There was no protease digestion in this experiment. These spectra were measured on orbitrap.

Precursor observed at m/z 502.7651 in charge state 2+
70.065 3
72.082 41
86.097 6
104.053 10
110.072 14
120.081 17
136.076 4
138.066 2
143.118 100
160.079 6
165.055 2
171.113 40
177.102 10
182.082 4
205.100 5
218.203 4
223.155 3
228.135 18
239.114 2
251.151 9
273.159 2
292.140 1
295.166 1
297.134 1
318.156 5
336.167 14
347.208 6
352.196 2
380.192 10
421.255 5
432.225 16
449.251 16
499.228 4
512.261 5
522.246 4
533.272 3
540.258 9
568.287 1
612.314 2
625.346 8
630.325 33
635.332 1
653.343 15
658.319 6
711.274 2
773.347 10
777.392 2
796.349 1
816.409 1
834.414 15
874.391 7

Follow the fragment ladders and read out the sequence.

Precursor m/z 502.7651 at 2+ works out to 1003.516 Da neutral mass.

y ladder (C-terminus first), start = water + proton (19.018):
y1 182.082: +163.064 = Y
y2 295.166: +113.084 = L/I
y3 432.225: +137.059 = H
y4 533.272: +101.047 = T
y5 630.325: +97.053 = P
y6 777.392: +147.067 = F
y7 834.414: +57.022 = G
The whole peptide (MH+) lies 170.11 above the last y ion, matching perhaps A + V, or G + L/I (order unknown)

The b ions, taken from the N-terminus, build up from a proton (1.007):
b2 171.113: +170.106 = perhaps A + V, or G + L/I (order unknown)
b3 228.135: +57.022 = G

Together the steps give <gap 170.106>GFPTHLY, with each open stretch written as its mass. Any L could be I.

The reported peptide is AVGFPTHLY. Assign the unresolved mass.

170.106 = AV (calculated 170.106)
Calculated mass 1003.513 Da; observed 1003.516 Da.

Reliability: 99%
Peak identities:
- 182.082: y1
- 295.166: y2
- 432.225: y3
- 533.272: y4
- 630.325: y5
- 777.392: y6
- 834.414: y7
- 171.113: b2
- 228.135: b3
- 612.314: y5-18
- 380.192: y6-18(2+)
- 816.409: y7-18
- 143.118: a2
- 177.102: internal GF-28
- 205.100: internal GF
- 223.155: internal HL-28
- 239.114: internal TH
- 251.151: internal HL
- 318.156: internal PTH-18
- 336.167: internal PTH
- 352.196: internal THL
- 449.251: internal PTHL
- 70.065: imm(P)
- 72.082: imm(V)
- 86.097: imm(L/I)
- 110.072: imm(H)
- 120.081: imm(F)
- 136.076: imm(Y)